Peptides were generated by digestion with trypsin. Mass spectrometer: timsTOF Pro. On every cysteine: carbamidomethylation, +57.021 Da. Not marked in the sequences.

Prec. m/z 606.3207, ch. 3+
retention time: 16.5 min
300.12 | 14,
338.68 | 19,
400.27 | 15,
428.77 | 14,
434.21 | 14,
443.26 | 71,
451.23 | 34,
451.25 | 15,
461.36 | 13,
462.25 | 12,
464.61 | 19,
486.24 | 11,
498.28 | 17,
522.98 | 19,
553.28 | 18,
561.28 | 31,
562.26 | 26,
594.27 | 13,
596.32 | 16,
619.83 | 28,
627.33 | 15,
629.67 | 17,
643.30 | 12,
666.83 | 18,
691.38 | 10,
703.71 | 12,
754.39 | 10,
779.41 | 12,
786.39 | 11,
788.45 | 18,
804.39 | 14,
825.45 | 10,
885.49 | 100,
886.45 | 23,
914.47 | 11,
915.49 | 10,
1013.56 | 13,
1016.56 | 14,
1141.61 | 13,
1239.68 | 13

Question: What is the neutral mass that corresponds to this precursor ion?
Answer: 1815.940 Da, calculated as (m/z − 1.00728) × 3.

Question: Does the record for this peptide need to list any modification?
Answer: No, nothing to report.

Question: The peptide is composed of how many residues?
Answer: Residues: 15.

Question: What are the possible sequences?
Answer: QPPQQPQQPPYQKPR
Probability correct: 0.99

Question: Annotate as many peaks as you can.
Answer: 400.27 = y(3); 434.21 = b(4)-NH3; 443.26 = y(7)++; 451.23 = b(4); 486.24 = internal-QPPY; 561.28 = b(5)-H2O; 562.26 = b(5)-NH3; 619.83 = y(10)++; 691.38 = y(5); 786.39 = b(7)-H2O; 788.45 = y(6); 804.39 = b(7); 885.49 = y(7); 1013.56 = y(8); 1141.61 = y(9)

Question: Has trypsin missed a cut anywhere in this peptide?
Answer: No site was missed.